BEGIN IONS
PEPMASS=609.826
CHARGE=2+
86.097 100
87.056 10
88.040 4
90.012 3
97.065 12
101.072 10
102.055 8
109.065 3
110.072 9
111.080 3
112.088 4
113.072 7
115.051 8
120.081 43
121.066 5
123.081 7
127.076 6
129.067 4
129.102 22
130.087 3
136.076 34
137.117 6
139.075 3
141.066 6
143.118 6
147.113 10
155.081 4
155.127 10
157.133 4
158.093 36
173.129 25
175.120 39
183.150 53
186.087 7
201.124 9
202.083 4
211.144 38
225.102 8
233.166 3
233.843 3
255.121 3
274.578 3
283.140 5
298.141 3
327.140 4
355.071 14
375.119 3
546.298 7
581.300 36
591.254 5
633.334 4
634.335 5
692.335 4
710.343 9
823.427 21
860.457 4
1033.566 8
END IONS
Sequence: NAPLIEPEAEK(+8.01) (99%)
Modified residues: a heavy SILAC label on K11
Intensity explained: 37%
Observed mass: 1217.637 Da
Order taken from the database: N1-A2, P7-E10
Annotated peaks: 86.097 = L/I immonium, 87.056 = a_1, 102.055 = E immonium, 137.117 = y_1-H2O, 155.127 = y_1, 158.093 = a_2, 186.087 = b_2, 283.140 = b_3, 298.141 = int(PEA), 581.300 = y_5, 692.335 = y_6-H2O, 710.343 = y_6, 823.427 = y_7, 1033.566 = y_9

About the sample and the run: The peptides result from digestion with trypsin. Instrument for these spectra: Q Exactive Plus. Multiply charged fragments may be listed at their singly charged m/z, since the data were charge-deconvoluted.